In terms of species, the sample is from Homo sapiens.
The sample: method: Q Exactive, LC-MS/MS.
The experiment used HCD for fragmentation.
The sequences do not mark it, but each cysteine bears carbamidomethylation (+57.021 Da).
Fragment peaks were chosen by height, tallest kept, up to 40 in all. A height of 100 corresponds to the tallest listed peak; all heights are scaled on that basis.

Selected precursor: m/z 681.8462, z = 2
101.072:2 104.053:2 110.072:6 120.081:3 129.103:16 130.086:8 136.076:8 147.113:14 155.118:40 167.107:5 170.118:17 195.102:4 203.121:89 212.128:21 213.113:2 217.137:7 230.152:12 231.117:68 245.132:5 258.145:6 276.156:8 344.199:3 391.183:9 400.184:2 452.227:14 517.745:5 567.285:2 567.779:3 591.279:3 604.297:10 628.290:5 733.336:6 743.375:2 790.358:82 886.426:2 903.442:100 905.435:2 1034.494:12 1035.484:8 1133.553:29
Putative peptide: TKVMIGENVDEK, 0.90
Modified residues: none; Monoisotopic mass: 1361.6861 Da; Precursor mass error: -6.0 ppm; Explained intensity: 80%; Bonds covered: 9 of 11; From protein: Carbamoyl-phosphate synthase [ammonia], mitochondrial (CPS1, P31327); Position in protein: 1280-1291
Fragment ions: y(8) (903.442) | internal-VM-28 (203.121) | y(7) (790.358) | internal-VM (231.117) | y(10) (1133.553) | y(1)-18 (129.103) | y(8)^2 (452.227) | y(1) (147.113) | b(2) (230.152) | y(9) (1034.494) | y(5) (604.297) | y(3) (391.183) | y(2) (276.156) | y(1)-17 (130.086) | internal-MI-28 (217.137) | y(6) (733.336) | y(2)-18 (258.145) | internal-MI (245.132) | y(9)^2 (517.745) | internal-VMI (344.199) | M immonium (104.053) | y(8)-17 (886.426) | y(10)^2 (567.285) | internal-GENV (400.184)